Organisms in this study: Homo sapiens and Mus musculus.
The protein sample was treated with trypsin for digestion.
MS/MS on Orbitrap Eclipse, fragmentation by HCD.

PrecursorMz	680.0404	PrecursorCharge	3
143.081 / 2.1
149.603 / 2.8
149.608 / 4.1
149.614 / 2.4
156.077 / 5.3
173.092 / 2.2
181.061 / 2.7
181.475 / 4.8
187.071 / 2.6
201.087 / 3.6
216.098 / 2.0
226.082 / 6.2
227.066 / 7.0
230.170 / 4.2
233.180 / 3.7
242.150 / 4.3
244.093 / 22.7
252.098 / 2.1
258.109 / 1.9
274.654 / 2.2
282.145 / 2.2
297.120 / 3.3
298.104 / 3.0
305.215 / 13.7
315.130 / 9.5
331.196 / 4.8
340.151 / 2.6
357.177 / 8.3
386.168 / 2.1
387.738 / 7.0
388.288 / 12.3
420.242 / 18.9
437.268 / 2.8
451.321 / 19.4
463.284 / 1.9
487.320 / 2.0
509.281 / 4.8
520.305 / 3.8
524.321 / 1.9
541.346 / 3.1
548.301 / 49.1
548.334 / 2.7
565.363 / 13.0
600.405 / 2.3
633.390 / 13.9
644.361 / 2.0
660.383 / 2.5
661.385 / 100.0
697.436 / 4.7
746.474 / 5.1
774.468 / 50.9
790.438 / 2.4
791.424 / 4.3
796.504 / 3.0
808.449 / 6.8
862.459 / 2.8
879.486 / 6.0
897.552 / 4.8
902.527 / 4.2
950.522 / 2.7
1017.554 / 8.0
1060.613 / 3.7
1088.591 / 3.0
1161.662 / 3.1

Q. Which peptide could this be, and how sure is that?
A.
- (tmtpro)-DQLIQDAAAENNK(tmtpro) [firm, 99%]

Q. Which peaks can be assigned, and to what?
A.
m/z 143.08: int AA
m/z 173.09: int AE-CO
m/z 187.07: int DA
m/z 201.09: int AE
m/z 216.10: int QD-CO
m/z 242.15: int QL
m/z 244.09: int QD
m/z 258.11: int DAA
m/z 305.22: whole tag
m/z 315.13: int QDA
m/z 357.18: int IQD
m/z 386.17: int QDAA
m/z 420.24: b1
m/z 451.32: y1
m/z 520.31: a2
m/z 548.30: b2
m/z 548.33: y2-NH3
m/z 565.36: y2
m/z 633.39: a3
m/z 644.36: b3-NH3
m/z 661.39: b3
m/z 746.47: a4
m/z 774.47: b4
m/z 790.44: y4-H2O
m/z 791.42: y4-NH3
m/z 808.45: y4
m/z 862.46: y5-NH3
m/z 879.49: y5
m/z 902.53: b5
m/z 950.52: y6
m/z 1017.55: b6
m/z 1088.59: b7